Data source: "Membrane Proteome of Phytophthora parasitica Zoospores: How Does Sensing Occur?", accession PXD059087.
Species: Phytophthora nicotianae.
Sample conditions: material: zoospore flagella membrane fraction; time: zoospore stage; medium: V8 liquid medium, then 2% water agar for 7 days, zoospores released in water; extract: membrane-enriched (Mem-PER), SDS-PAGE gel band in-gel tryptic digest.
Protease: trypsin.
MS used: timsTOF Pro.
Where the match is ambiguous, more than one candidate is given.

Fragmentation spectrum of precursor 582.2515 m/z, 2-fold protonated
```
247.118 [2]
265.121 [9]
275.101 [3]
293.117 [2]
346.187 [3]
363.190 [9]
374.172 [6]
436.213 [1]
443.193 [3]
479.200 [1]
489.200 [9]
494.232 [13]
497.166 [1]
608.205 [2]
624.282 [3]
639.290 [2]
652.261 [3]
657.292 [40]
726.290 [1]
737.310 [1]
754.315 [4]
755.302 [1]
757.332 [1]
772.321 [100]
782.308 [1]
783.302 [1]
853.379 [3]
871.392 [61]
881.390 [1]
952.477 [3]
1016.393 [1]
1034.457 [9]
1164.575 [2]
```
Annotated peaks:
ion	m/z
a2	265.12
b2-H2O	275.10
b2	293.12
y3	363.19
b3-H2O	374.17
b4-H2O	489.20
y4	494.23
y5-H2O	639.29
b5-H2O	652.26
y5	657.29
y6-H2O	754.32
y6-NH3	755.30
y6	772.32
b6-H2O	783.30
y7-H2O	853.38
y7	871.39
y8	1034.46
Likeliest peptide: EYVDYMSEK
Chance of being right: 99%
Alternative assignments: none
Modifications: none; Molecular formula: C51H74N10O19S; Precursor mass error: +2.8 ppm; Matched intensity: 91%; Bonds covered: 6 of 8; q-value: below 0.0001; Measured neutral mass: 1162.488 Da; Order taken from the database: S7-K9